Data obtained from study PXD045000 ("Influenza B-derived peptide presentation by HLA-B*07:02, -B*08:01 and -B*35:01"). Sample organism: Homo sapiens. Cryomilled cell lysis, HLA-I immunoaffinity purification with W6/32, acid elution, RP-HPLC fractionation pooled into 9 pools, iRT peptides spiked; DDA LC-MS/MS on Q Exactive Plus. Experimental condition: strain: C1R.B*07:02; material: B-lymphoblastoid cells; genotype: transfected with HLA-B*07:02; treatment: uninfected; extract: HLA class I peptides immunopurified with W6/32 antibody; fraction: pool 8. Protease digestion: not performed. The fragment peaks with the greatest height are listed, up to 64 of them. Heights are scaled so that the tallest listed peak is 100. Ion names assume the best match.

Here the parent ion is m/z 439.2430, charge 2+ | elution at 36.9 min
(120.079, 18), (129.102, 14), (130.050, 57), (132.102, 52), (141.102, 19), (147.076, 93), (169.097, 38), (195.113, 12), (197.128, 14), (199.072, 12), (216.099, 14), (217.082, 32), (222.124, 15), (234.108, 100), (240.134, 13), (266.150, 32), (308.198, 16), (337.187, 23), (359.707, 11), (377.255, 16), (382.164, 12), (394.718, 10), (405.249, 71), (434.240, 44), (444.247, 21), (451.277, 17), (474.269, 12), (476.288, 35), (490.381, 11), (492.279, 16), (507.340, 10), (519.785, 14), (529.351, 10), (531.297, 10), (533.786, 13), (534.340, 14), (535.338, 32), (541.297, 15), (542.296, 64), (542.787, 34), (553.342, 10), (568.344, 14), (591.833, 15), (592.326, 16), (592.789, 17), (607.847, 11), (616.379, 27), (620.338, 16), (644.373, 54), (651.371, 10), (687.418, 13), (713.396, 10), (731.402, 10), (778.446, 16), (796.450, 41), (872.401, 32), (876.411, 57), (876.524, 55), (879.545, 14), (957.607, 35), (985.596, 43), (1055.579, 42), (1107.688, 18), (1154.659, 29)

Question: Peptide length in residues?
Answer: The peptide has 9 residues.

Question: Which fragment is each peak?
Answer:
130.050,y1-NH3+
141.102,a2+
147.076,y1+
169.097,b2+
216.099,y2-H2O+
217.082,y2-NH3+
222.124,b3-H2O+
234.108,y2+
240.134,b3+
266.150,internal PAP
308.198,internal PPL
337.187,b4+
405.249,internal PPPL
434.240,b5+
444.247,y4+
492.279,internal PPPLS
531.297,b6+
541.297,y5+
616.379,a7+
620.338,y6-H2O+
644.373,b7+
713.396,b8-H2O+
731.402,b8+

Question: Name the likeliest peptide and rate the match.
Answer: APAPPPLSQ 99%

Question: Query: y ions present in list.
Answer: y1, y2, y4 and y5.